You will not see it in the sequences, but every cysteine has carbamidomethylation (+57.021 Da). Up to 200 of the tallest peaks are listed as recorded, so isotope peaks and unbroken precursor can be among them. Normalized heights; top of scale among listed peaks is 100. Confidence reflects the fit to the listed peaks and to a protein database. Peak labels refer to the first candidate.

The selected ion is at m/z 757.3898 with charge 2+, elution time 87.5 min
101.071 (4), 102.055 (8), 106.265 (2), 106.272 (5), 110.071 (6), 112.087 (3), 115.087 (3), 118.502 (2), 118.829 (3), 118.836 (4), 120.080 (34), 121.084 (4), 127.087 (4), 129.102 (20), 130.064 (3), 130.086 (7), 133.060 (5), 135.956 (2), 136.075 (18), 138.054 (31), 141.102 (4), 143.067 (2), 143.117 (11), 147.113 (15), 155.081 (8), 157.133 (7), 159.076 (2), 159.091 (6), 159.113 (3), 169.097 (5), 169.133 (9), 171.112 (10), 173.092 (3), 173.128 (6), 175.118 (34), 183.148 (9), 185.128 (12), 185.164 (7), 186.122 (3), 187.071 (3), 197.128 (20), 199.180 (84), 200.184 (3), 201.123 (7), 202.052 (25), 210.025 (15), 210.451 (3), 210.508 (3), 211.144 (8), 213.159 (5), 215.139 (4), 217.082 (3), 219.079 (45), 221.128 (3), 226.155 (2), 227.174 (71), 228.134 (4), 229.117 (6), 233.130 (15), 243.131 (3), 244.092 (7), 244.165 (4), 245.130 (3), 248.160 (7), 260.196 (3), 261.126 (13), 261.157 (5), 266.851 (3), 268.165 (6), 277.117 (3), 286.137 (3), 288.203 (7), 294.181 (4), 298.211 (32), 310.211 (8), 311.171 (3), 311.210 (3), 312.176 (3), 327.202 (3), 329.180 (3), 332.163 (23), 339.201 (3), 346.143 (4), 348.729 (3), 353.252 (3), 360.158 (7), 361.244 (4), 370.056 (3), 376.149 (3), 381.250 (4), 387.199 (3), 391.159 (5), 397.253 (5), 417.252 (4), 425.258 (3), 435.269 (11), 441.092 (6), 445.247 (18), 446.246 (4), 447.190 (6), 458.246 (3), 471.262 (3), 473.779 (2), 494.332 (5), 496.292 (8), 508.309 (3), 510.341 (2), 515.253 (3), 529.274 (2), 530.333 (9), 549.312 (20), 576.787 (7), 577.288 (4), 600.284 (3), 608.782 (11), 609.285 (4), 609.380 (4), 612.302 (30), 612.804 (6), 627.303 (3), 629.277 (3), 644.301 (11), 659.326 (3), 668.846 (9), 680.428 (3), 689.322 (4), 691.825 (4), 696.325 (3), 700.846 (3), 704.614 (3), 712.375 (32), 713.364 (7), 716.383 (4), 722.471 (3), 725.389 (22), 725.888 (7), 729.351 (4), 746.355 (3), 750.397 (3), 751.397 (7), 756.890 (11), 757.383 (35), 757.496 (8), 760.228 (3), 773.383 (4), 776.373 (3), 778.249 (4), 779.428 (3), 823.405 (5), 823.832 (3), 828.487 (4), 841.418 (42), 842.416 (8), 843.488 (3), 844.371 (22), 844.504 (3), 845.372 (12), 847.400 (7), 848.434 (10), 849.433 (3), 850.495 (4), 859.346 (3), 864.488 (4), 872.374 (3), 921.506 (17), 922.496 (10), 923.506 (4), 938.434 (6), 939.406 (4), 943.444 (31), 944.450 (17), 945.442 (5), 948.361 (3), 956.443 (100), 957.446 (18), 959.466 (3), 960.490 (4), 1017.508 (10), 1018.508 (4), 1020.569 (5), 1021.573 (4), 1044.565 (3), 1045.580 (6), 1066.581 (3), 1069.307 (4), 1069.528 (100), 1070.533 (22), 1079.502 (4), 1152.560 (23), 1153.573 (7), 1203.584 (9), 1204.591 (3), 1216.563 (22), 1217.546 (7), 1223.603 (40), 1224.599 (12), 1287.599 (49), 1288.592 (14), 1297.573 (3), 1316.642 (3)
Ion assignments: y1 at 175.118; y2 at 288.203; y3 at 435.269; y4 at 549.312; y5 at 712.375; y6 at 841.418; y7 at 956.443; y8 at 1069.528; y9 at 1216.563; y9++ at 608.782; y10 at 1287.599; y10++ at 644.301; y11++ at 700.846; b2 at 227.174; b3 at 298.211; b4 at 445.247; b9 at 1079.502; y6-H2O at 823.405; y7-H2O at 938.434; y9-CH4SO at 1152.560; y9-CH4SO++ at 576.787; y10-CH4SO at 1223.603; y10-CH4SO++ at 612.302; y11-CH4SO++ at 668.846; b4-CH4SO at 381.250; b5-CH4SO at 494.332; a2 at 199.180; a4 at 417.252; parent-CH4SO++ at 725.389; parent++ at 757.383; int(LA-CO) at 157.133; int(LA) at 185.128; int(LD-CO) at 201.123; int(AM(+15.99)) at 219.079; int(LD) at 229.117; int(M(+15.99)L-CO) at 233.130; int(M(+15.99)L) at 261.126; int(FL) at 261.157; int(LAM(+15.99)) at 332.163; int(M(+15.99)LD) at 376.149; int(AM(+15.99)LD) at 447.190; Imm-E at 102.055; Imm-R-NH3 at 112.087; Imm-F at 120.080; Imm-Y at 136.075; Imm-F iso1 at 121.084; a2 iso1 at 200.184; y9-CH4SO++ iso1 at 577.288; y9++ iso1 at 609.285; y10-CH4SO++ iso1 at 612.804; parent-CH4SO++ iso1 at 725.888; y6 iso1 at 842.416; y7 iso1 at 957.446; y8 iso1 at 1070.533; y10-CH4SO iso1 at 1224.599; y10 iso1 at 1288.592
Best hit: LLAM(+15.99)LDEYNFLR [near certain]
Molecular formula: C69H108N16O20S; Mass error: +0.3 ppm; Matched intensity: 59%; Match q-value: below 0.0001; Protein: Uncharacterized protein (AXG93_1847s1310, A0A176VFI7); Location: 206-217; Organism: Marchantia polymorpha; Neutral mass: 1512.765 Da

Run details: Taxonomy: Marchantia polymorpha. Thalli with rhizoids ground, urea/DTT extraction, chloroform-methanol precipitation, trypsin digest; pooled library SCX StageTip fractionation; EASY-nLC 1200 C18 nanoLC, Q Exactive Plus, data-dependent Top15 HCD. Sample conditions: run type: fraction series; material: thallus with rhizoids; pooled conditions: Tak-1, Tak-2, Mpfer-1, Mpmri-1; extract: strong cation exchange fractionation; fraction: SCX fraction 8. Enzyme used for proteolysis: trypsin. Spectra were acquired by HCD fragmentation; the instrument was Q Exactive Plus.